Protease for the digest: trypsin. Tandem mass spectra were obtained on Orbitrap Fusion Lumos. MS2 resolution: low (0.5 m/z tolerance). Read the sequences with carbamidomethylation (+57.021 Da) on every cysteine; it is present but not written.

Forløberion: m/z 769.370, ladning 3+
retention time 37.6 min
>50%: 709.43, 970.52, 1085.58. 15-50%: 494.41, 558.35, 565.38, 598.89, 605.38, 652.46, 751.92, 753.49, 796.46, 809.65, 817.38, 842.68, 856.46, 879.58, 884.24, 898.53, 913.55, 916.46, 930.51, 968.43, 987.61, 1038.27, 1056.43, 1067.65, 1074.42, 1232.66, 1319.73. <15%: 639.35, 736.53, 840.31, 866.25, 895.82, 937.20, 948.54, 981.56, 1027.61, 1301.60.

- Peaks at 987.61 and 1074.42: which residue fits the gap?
  The separation is 86.81, consistent with serine (S) at residue mass 87.03.

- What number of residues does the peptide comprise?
  22 residues long.

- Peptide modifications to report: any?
  None to report.

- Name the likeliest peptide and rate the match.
  FLQTDPDVASFDGGFGSAYLAK - 99%

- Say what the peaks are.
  {"y10": 970.52, "y11": 1085.58, "y7": 709.43, "y9": 913.55, "b7": 817.38, "b8": 916.46, "y13": 1319.73, "b5": 605.38, "y12": 1232.66, "y8": 856.46, "b9": 987.61, "y5": 565.38, "y6": 652.46, "y17-H2O 2+": 842.68, "y4": 494.41, "b10": 1074.42, "y15-H2O 2+": 736.53}

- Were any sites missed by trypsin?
  No.

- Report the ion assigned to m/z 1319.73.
  That's y13 at m/z 1319.73, in other words the last 13 residues (SFDGGFGSAYLAK), charge 1+.

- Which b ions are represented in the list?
  b5, b7, b8, b9 and b10.

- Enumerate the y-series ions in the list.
  y4, y5, y6, y7, y8, y9, y10, y11, y12 and y13.